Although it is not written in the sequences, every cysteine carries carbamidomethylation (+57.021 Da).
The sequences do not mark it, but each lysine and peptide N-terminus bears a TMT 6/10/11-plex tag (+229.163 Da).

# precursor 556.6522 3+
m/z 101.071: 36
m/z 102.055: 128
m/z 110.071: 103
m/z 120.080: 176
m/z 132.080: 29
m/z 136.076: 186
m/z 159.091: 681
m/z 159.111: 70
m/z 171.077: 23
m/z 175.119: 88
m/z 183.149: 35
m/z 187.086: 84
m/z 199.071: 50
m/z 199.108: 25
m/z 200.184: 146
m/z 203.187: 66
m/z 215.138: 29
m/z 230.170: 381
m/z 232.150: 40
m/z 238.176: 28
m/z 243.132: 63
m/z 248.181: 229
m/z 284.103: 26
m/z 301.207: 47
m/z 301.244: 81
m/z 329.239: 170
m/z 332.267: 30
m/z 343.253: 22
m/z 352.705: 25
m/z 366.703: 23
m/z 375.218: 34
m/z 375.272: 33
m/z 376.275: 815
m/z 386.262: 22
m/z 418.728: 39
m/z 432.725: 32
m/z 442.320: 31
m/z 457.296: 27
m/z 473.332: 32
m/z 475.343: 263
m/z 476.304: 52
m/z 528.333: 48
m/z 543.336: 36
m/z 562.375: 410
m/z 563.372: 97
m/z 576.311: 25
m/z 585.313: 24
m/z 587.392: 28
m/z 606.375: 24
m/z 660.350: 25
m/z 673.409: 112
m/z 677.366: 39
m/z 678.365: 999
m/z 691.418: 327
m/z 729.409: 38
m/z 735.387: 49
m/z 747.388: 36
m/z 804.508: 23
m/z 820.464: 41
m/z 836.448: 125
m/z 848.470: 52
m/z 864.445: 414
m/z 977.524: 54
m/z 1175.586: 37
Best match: VFSDWLESVK
Probability: 99%
Other candidates: none
Modifications: only the fixed ones; Elemental formula: C73[13C]8H124N14[15N]2O21; Bond coverage: 8 of 9; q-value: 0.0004; Species: Bos taurus; Residues the ladder does not order: S3-D4
Fragment ions: imm E = 102.055, imm F = 120.080, imm W = 159.091, internal-LE-CO = 215.138, intact tag = 230.170, y2++ = 238.176, internal-LE = 243.132, a1+ = 301.244, b1+ = 329.239, y1+ = 376.275, y2+ = 475.343, b2+ = 476.304, y3+ = 562.375, b4-H2O+ = 660.350, y4-H2O+ = 673.409, b4+ = 678.365, y4+ = 691.418, y5+ = 804.508, a5+ = 836.448, b5+ = 864.445, b6+ = 977.524, b8-H2O+ = 1175.586

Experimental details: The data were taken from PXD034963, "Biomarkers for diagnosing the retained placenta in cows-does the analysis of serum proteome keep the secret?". Sample species: Bos taurus. Sample conditions: material: serum; time: 12-24 h after calving; mixed groups: retained placenta and physiologic puerperium samples plus pooled internal standard. Proteolysis was carried out with trypsin. The experiment used Q Exactive as its mass spectrometer.